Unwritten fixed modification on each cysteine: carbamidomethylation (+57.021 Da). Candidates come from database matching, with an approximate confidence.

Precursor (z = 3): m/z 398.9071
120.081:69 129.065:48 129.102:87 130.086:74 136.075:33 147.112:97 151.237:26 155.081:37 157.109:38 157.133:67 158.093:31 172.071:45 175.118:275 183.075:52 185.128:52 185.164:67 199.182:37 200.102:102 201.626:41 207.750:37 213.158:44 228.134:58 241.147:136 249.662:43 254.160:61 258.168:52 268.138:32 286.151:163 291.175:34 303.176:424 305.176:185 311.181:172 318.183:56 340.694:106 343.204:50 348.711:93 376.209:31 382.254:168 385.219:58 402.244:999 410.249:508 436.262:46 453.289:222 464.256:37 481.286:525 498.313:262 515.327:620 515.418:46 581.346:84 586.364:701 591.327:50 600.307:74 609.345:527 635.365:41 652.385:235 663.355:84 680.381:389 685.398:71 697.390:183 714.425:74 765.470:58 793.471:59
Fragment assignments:
y3	402.244
y5	586.364
y4	515.327
b6	609.345
b5	481.286
b4	410.249
y2	303.176
b7	680.381
y1	175.118
a7	652.385
a5	453.289
b6^2+	305.176
y6-NH3	697.390
b3	311.181
a4	382.254
y2-NH3	286.151
b5^2+	241.147
b7^2+	340.694
int. AQ	200.102
a6	581.346
b7-NH3	663.355
y6	714.425
int. LV-CO	185.164
int. AL-CO	157.133
b2	254.160
b8	793.471
int. VQ	228.134
a8	765.470
y3-NH3	385.219
y4^2+	258.168
int. AL	185.128
int. LV	213.158
y3^2+	201.626
y1-H2O	157.109
int. PG	155.081
b5-NH3	464.256
y1-NH3	158.093
Sequences that fit:
#1 RPGVAQALVQR (confident)
Monoisotopic mass: 1193.6993 Da | Mass error: +0.2 ppm | Matched intensity: 83% | Backbone bonds with an ion: 9 of 10 | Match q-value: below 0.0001 | Organism: Caenorhabditis elegans | Observed mass: 1193.699 Da

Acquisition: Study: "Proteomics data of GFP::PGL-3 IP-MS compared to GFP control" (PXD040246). The sample originates from Caenorhabditis elegans. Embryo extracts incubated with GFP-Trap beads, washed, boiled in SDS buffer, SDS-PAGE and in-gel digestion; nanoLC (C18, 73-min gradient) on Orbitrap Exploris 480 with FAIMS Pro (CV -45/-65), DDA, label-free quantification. The digesting enzyme was trypsin. Mass spectrometer Orbitrap Exploris 480, fragmentation HCD.